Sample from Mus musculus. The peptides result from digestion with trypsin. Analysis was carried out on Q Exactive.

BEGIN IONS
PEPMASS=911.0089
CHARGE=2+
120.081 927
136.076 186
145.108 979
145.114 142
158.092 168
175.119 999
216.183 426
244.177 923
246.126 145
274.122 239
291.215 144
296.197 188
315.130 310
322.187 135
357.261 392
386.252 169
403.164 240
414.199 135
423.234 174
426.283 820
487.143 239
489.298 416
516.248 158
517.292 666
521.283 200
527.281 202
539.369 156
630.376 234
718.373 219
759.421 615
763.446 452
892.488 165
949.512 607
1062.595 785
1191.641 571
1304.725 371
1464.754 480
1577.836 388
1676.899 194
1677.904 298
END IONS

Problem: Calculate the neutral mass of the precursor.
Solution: 1820.003 Da, which is the difference m/z − 1.00728 multiplied by 2.

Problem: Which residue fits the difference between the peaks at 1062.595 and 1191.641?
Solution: The step is 129.046; glutamate (E) has residue mass 129.043 and matches it.

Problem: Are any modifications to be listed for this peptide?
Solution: Yes. Present: an iTRAQ 4-plex tag on the N-terminus and carbamidomethylation on C3.

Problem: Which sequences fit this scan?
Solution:
1. (itraq4)-VLC(cam)LELGEQVLTFR: 99%

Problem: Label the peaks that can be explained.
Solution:
| m/z | ion |
|---|---|
| 120.081 | imm. F |
| 145.108 | whole tag |
| 158.092 | y1-NH3 |
| 175.119 | y1 |
| 216.183 | a1 |
| 244.177 | b1 |
| 246.126 | int LC(cam)-CO |
| 274.122 | int LC(cam) |
| 315.130 | int GEQ |
| 322.187 | y2 |
| 357.261 | b2 |
| 403.164 | int C(cam)LE |
| 414.199 | int GEQV |
| 423.234 | y3 |
| 489.298 | a3 |
| 516.248 | int LC(cam)LE |
| 517.292 | b3 |
| 630.376 | b4 |
| 759.421 | b5 |
| 763.446 | y6 |
| 892.488 | y7 |
| 949.512 | y8 |
| 1062.595 | y9 |
| 1191.641 | y10 |
| 1304.725 | y11 |
| 1464.754 | y12 |
| 1577.836 | y13 |

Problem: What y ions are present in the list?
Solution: y1, y2, y3, y6, y7, y8, y9, y10, y11, y12 and y13.